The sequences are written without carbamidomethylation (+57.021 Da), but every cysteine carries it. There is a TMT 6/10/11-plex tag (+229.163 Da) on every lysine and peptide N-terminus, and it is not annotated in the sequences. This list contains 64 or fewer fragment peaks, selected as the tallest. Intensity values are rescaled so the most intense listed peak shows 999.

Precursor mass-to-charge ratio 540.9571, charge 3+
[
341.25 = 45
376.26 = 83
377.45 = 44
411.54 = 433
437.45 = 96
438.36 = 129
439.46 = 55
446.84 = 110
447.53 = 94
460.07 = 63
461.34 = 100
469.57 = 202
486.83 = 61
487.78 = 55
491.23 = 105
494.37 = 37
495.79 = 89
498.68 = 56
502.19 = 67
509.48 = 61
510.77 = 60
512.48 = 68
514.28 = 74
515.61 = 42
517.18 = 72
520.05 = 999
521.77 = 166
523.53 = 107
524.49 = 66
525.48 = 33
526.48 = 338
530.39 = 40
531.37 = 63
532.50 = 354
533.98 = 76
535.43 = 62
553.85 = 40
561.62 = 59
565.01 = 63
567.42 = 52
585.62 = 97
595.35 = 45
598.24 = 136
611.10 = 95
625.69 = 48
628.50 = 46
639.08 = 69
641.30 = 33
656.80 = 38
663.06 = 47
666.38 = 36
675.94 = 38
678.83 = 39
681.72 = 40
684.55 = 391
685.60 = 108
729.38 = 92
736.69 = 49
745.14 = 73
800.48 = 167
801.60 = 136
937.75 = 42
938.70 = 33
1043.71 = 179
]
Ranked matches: {"LGNAVHAMIM[Oxidation]YR": "high", "LGNAVHAM[Oxidation]IMYR": "very low"}
These differ only in where the modification sits.
Mods: oxidation on M10; Molecular formula: C68[13C]4H118N19[15N]O18S2; Error: +1.0 ppm; Share of listed intensity explained: 24%; Source protein: Carnitine O-palmitoyltransferase 1, muscle isoform (Cpt1b, Q924X2); Location: 274-285; Species: Mus musculus; Precursor neutral mass: 1619.849 Da; Order taken from the database: L1-V5, I9-R12
Fragment ions, assuming the first: 729.38 is y5; 800.48 is y6; 469.57 is y7^2; 684.55 is b5; 411.54 is b6^2; 446.84 is b7^2; 512.48 is b8^2; 567.42 is b4-18; 685.60 is b5+i

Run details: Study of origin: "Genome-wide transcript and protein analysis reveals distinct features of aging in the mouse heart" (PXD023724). Sample: Mus musculus. Experimental condition: strain: Diversity Outbred; material: heart; mixed in run: 10 mice of ages 6, 12 and 18 months, both sexes. Protease: trypsin. MS instrument: Orbitrap Fusion | fragmentation: CID. Fragment m/z values are accurate only to about 0.5.